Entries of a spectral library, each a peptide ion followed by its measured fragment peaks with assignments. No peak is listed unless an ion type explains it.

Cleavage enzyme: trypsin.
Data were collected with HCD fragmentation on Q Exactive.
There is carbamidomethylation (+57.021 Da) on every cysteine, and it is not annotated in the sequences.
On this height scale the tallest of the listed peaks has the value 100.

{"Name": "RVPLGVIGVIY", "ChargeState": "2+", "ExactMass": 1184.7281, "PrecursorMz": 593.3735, "peak_list": [[792.508, 100, "b(8)"], [891.576, 78, "b(9)"], [863.586, 63, "a(9)"], [622.404, 45, "b(6)"], [136.076, 39, "imm Y"], [182.080, 30, "y(1)"], [295.164, 26, "y(2)"], [396.757, 18, "b(8)²⁺"], [1004.663, 13, "b(10)"], [735.490, 11, "b(7)"], [523.336, 10, "b(5)"]]}
Confidence: near certain

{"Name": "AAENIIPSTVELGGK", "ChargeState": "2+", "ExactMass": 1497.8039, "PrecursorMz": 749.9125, "peak_list": [[887.481, 100, "y(9)"], [1000.565, 31, "y(10)"], [499.250, 28, "b(5)"], [244.092, 19, "int(EN)"], [386.166, 19, "b(4)"], [471.255, 18, "a(5)"], [143.081, 17, "b(2)"], [374.239, 15, "y(4)"], [503.281, 14, "y(5)"], [482.223, 14, "b(5)-NH3"], [514.250, 12, "int(PSTVE)"], [627.333, 11, "int(PSTVEL)"], [228.134, 10, "int(NI)"], [357.173, 9, "int(ENI)"], [315.130, 8, "int(AEN)"], [200.139, 8, "int(NI-CO)"], [115.086, 8, "a(2)"], [272.123, 7, "b(3)"], [226.082, 7, "int(EN-H2O)"], [369.139, 7, "b(4)-NH3"], [261.156, 6, "y(3)"], [211.144, 6, "int(IP)"], [790.431, 6, "y(8)"], [385.209, 6, "int(PSTV)"], [428.214, 5, "int(AENI)"], [869.471, 5, "y(9)-H2O"], [339.165, 5, "int(ENI-H2O)"], [703.397, 4, "y(7)"], [602.348, 4, "y(6)"], [201.086, 4, "int(AE)"], [595.307, 4, "b(6)-NH3"], [612.335, 4, "b(6)"]]}
Confidence: near certain

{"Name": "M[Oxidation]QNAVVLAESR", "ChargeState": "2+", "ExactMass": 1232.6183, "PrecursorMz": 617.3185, "peak_list": [[674.381, 100, "y(6)"], [958.528, 70, "y(9)"], [575.313, 67, "y(5)"], [773.450, 58, "y(7)"], [262.150, 55, "y(2)"], [175.118, 53, "y(1)"], [844.486, 52, "y(8)"], [276.101, 45, "b(2)"], [462.231, 34, "y(4)"], [390.143, 28, "b(3)"], [461.179, 27, "b(4)"], [259.073, 18, "b(2)-NH3"], [212.103, 16, "b(2)-CH4SO"], [1069.557, 13, "y(10)-NH3"], [391.192, 12, "y(3)"], [158.092, 10, "y(1)-NH3"], [186.087, 8, "int(NA)"], [326.146, 8, "b(3)-CH4SO"], [941.502, 8, "y(9)-NH3"], [258.088, 7, "b(2)-H2O"], [397.184, 7, "b(4)-CH4SO"]]}
Confidence: near certain

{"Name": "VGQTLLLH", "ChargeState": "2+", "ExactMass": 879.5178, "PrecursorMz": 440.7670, "peak_list": [[156.077, 100, "y(1)"], [110.071, 56, "imm H"], [269.160, 50, "y(2)"], [129.102, 41, "a(2)"], [157.097, 27, "b(2)"], [382.249, 22, "y(3)"], [781.456, 21, "y(7)"], [596.374, 19, "y(5)"], [251.150, 15, "y(2)-H2O"], [328.222, 14, "int(TLL)"], [353.715, 14, "y(6)-H2O²⁺"], [287.135, 13, "int(GQT)"]]}
Confidence: near certain

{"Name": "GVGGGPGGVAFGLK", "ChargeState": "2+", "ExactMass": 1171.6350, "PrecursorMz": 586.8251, "peak_list": [[129.102, 100, "a(2)"], [423.247, 60, "y(9)²⁺"], [748.434, 39, "y(8)"], [1016.549, 38, "y(12)"], [845.485, 31, "y(9)"], [157.097, 29, "b(2)"], [535.328, 26, "y(5)"], [464.285, 19, "y(4)"], [147.113, 18, "y(1)"], [691.416, 18, "y(7)"], [317.218, 13, "y(3)"], [155.081, 12, "int(GP)"], [902.501, 11, "y(10)"], [127.087, 11, "int(GP-CO)"], [959.523, 10, "y(11)"], [214.118, 9, "b(3)"], [451.756, 8, "y(10)²⁺"], [130.086, 7, "y(1)-NH3"], [120.081, 7, "imm F"], [634.385, 6, "y(6)"]]}
Confidence: near certain